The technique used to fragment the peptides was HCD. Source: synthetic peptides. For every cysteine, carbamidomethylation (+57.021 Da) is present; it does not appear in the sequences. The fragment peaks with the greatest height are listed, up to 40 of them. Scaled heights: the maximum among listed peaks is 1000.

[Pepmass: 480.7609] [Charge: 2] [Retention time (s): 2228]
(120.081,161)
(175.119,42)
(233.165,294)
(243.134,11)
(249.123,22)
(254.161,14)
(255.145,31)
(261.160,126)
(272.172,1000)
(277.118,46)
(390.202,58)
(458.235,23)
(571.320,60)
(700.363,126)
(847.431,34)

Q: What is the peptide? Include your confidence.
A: LFELADPR
Confidence: secure, 99%

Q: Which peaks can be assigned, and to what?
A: 120.081 = imm(F); 175.119 = y1+; 233.165 = a2+; 243.134 = int. EL; 249.123 = int. FE-CO; 254.161 = y2-H2O+; 255.145 = y2-NH3+; 261.160 = b2+; 272.172 = y2+; 277.118 = int. FE; 390.202 = b3+; 458.235 = y4+; 571.320 = y5+; 700.363 = y6+; 847.431 = y7+

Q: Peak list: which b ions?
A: b2 and b3.

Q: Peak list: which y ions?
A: y1, y2, y4, y5, y6 and y7.

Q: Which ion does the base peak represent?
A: The signal at m/z 272.172 is annotated y2+: the last 2 residues (PR), charge 1+.